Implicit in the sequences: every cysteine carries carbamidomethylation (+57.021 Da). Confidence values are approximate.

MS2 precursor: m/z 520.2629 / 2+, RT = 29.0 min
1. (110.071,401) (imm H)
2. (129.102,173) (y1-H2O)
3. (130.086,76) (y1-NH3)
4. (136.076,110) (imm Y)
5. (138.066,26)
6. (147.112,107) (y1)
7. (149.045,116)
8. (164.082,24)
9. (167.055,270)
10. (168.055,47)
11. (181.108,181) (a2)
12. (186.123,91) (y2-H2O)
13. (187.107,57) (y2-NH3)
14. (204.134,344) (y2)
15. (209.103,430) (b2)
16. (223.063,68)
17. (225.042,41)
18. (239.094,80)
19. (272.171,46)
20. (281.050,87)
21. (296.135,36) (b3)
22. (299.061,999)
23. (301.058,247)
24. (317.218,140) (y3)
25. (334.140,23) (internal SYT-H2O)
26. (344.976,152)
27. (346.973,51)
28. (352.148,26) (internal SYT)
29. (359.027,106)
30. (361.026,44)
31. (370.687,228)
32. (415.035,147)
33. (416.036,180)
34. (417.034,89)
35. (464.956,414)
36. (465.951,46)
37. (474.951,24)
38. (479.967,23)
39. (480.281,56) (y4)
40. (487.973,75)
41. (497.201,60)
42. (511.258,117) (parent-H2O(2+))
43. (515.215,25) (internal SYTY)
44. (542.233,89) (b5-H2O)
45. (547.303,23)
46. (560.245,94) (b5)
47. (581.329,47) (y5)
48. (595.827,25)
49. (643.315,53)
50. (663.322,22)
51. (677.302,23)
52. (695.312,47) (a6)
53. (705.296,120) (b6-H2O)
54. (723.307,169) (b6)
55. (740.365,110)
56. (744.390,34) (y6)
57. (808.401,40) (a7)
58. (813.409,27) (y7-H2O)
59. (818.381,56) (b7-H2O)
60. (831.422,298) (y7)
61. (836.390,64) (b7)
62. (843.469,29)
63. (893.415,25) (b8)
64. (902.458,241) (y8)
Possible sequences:
1. HASYTYLGK [99%]
Modifications: none; Molecular formula: C48H70N12O14; Share of listed intensity explained: 48%; Protein: Interleukin-1 receptor type 1 (IL1R1, P14778); Protein positions: 197-205; Order not fixed by the main ion series: none

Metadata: Sample from Homo sapiens. Fragmented using HCD.